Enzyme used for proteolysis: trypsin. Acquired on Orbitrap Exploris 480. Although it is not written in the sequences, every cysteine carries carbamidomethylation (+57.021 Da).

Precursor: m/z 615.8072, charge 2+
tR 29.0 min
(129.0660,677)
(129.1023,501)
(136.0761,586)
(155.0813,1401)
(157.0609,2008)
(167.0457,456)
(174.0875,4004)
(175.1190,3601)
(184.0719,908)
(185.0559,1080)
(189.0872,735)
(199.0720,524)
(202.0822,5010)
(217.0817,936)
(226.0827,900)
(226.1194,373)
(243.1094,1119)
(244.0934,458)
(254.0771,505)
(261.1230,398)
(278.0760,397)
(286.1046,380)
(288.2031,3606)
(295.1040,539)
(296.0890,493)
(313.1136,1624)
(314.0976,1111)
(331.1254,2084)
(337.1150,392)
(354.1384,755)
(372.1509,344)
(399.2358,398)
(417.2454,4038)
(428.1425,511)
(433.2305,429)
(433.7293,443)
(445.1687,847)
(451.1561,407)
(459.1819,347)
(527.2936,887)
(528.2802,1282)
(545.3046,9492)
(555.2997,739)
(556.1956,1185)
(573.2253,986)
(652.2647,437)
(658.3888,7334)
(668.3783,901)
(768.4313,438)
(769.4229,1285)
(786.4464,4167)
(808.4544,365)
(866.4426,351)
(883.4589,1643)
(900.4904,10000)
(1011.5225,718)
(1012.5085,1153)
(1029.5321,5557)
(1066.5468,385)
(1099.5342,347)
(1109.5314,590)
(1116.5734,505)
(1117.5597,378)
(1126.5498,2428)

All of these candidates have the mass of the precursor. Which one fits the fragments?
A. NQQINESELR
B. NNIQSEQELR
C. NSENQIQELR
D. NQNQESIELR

NSENQIQELR, option C. Matches (b and y ions) = 5 for A, 5 for B, 13 for C and 5 for D.

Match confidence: almost certain
Ion assignments: a2 (174.0875), y1 (175.1190), b2-H2O (184.0719), b2-NH3 (185.0559), SE-CO internal (189.0872), SE-H2O internal (199.0720), b2 (202.0822), SE internal (217.0817), EN-H2O internal (226.0827), NQ internal (243.1094), EN internal (244.0934), y2 (288.2031), b3-H2O (313.1136), b3-NH3 (314.0976), b3 (331.1254), ENQ-H2O internal (354.1384), ENQ internal (372.1509), y3-H2O (399.2358), y3 (417.2454), b4-NH3 (428.1425), b4 (445.1687), SENQ internal (459.1819), y4-H2O (527.2936), y4-NH3 (528.2802), y4 (545.3046), b5-NH3 (556.1956), b5 (573.2253), y5 (658.3888), y6-H2O (768.4313), y6-NH3 (769.4229), y6 (786.4464), y7-NH3 (883.4589), y7 (900.4904), y8-H2O (1011.5225), y8-NH3 (1012.5085), y8 (1029.5321), y9-NH3 (1099.5342), y9 (1116.5734)